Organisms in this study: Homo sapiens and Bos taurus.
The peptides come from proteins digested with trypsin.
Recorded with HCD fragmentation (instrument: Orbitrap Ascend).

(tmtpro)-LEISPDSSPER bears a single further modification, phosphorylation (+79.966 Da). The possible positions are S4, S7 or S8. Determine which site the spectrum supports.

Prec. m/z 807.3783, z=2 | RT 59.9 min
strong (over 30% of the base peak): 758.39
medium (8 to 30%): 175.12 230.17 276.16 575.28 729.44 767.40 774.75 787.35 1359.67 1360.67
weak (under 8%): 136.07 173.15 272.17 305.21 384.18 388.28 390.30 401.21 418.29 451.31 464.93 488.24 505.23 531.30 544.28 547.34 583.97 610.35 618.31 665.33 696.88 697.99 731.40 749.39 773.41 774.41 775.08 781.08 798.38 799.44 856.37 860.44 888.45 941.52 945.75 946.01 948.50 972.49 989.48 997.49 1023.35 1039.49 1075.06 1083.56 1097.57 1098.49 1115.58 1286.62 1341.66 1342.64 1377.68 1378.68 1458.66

Agreement with y5 at 575.28, y7 at 787.35 and b6 at 1039.49 is found for S4 but not for S7. The modification must be on S4, not on S8, to fit y5 at 575.28, y7 at 787.35 and b6 at 1039.49. S4 bears the modification, and the peptide is (tmtpro)-LEIS(ph)PDSSPER.

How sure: 0.99
Identified fragments:
m/z 758.39: prec-H3PO4++
m/z 575.28: y5
m/z 787.35: y7
m/z 729.44: b4-H3PO4
m/z 175.12: y1
m/z 305.21: cleaved tag
m/z 418.29: b1
m/z 941.52: b6-H3PO4
m/z 384.18: y3-NH3
m/z 547.34: b2
m/z 1039.49: b6
m/z 1098.49: y10-H3PO4
m/z 401.21: y3
m/z 488.24: y4
m/z 1341.66: b10-H3PO4
m/z 390.30: a1
m/z 1115.58: b8-H3PO4
m/z 798.38: prec-H2O++
m/z 856.37: y8-H3PO4